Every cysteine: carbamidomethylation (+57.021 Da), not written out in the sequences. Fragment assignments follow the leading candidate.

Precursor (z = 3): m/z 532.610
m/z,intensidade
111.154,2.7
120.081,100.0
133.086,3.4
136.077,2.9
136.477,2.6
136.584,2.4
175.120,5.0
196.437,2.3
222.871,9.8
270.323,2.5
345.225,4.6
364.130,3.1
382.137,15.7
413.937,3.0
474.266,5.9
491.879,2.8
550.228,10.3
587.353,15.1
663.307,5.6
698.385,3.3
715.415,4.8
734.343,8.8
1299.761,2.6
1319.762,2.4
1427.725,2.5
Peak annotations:
- 175.120: y1
- 345.225: y3
- 474.266: y4
- 587.353: y5
- 715.415: y6
- 382.137: b3
- 550.228: b5
- 663.307: b6
- 734.343: b7
- 698.385: y6-NH3
- 364.130: b3-H2O
- 120.081: imm F
Peptide call: (+27.99)-HSEPALAFQLELGR
Certainty: 0.80
Lower-ranked matches: HS(+27.99)EPALAFQLELGR 0.10
These differ only in where the modification sits.
Protein's organism: Sordaria macrospora; Precursor neutral mass: 1594.808 Da

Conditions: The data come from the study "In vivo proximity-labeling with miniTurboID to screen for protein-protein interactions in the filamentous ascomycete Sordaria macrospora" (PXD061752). Organism of origin: Sordaria macrospora. Mycelium grown 3 days in BMM, biotin pulse; lysis, Strep-Tactin affinity capture of biotinylated proteins, SDS-PAGE, in-gel trypsin digestion, C18 StageTips; nanoLC C18 on Q Exactive HF, data-dependent top10 HCD; MaxQuant LFQ. Sample details: material: mycelium, biotin affinity-enriched proteins; medium: Biomalt maize medium. enzyme=trypsin. The peptides were measured on Q Exactive HF. The peak lists were processed by MaxQuant, which moves fragments of known charge to their 1+ m/z.